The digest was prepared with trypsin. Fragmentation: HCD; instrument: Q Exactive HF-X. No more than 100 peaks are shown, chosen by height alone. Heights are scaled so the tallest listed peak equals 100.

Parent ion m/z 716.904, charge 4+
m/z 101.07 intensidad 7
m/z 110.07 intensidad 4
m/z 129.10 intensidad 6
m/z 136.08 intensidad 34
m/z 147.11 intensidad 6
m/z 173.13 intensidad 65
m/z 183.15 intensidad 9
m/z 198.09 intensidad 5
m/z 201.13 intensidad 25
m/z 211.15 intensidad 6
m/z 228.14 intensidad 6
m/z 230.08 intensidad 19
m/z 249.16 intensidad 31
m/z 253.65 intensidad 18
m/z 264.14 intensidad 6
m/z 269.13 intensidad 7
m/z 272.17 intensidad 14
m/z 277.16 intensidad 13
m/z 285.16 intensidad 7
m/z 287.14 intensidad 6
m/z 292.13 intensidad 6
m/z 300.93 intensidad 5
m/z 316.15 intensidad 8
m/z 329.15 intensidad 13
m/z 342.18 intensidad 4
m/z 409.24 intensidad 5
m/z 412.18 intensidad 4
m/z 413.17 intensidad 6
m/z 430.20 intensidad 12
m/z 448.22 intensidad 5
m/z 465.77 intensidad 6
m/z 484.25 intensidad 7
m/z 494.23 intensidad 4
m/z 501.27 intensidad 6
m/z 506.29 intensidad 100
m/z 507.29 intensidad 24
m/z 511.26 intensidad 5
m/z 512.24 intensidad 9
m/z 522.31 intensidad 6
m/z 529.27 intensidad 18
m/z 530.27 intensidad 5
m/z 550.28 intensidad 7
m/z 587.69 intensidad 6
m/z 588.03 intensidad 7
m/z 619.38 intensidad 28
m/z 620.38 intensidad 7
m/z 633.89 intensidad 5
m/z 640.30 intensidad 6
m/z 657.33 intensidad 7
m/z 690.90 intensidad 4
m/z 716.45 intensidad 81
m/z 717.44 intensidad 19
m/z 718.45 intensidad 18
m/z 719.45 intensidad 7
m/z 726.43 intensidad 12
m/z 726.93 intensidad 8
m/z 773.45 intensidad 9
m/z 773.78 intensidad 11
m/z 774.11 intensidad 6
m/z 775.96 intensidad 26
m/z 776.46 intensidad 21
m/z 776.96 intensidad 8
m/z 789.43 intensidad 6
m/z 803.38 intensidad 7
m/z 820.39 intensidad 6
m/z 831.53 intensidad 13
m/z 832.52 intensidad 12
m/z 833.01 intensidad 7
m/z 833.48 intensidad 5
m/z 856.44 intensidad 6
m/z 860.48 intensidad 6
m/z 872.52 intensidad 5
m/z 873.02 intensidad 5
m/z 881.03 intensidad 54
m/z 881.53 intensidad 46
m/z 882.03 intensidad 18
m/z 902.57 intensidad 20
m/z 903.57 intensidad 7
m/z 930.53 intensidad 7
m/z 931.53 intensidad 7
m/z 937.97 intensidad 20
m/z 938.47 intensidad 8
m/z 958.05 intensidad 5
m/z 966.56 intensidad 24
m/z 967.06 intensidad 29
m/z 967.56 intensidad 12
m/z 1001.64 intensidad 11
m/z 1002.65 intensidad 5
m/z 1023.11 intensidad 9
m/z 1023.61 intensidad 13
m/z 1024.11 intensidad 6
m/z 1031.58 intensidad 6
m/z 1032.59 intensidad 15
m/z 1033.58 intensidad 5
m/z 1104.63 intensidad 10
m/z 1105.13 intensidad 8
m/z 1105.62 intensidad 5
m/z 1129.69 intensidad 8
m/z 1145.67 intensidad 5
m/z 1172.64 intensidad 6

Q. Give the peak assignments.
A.
immonium Q 101.07
immonium H 110.07
immonium Y 136.08
a2 173.13
internal-PI-CO 183.15
b2 201.13
internal-PI 211.15
internal-VQ 228.14
internal-DN 230.08
internal-YL-CO 249.16
y4++ 253.65
internal-QY-CO 264.14
internal-GNP 269.13
y2 272.17
internal-YL 277.16
internal-LGN 285.16
internal-QY 292.13
b3 316.15
internal-VDN 329.15
internal-NVQ 342.18
y3 409.24
b4-H2O 412.18
b4-NH3 413.17
b4 430.20
internal-YLGN 448.22
y4 506.29
y4 M+1 507.29
b5-H2O 511.26
b5-NH3 512.24
b5 529.27
b5 M+1 530.27
y16+++ 587.69
y16+++ M+1 588.03
y5 619.38
y5 M+1 620.38
y11++ 633.89
b6-NH3 640.30
b6 657.33
y12++ 690.90
y13++ 726.43
y13++ M+1 726.93
y14++ 775.96
y14++ M+1 776.46
y14++ M+2 776.96
b7 820.39
y7 831.53
y16-NH3++ 872.52
y16-NH3++ M+1 873.02
y16++ 881.03
y16++ M+1 881.53
y16++ M+2 882.03
y8 902.57
y8 M+1 903.57
y18-NH3++ 958.05
y18++ 966.56
y18++ M+1 967.06
y18++ M+2 967.56
y9 1001.64
y9 M+1 1002.65
y19++ 1023.11
y19++ M+1 1023.61
y19++ M+2 1024.11
y20++ 1104.63
y20++ M+1 1105.13
y10 1129.69

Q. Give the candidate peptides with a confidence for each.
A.
  TVDNVQYLGNPIVANHQVALVIPHPR, confident
Apparently also in the isolation window: AGSAITQDLSGGLLK (2+), giving y1 147.11, b4 287.14, b6 501.27, y9 930.53, y10 1031.58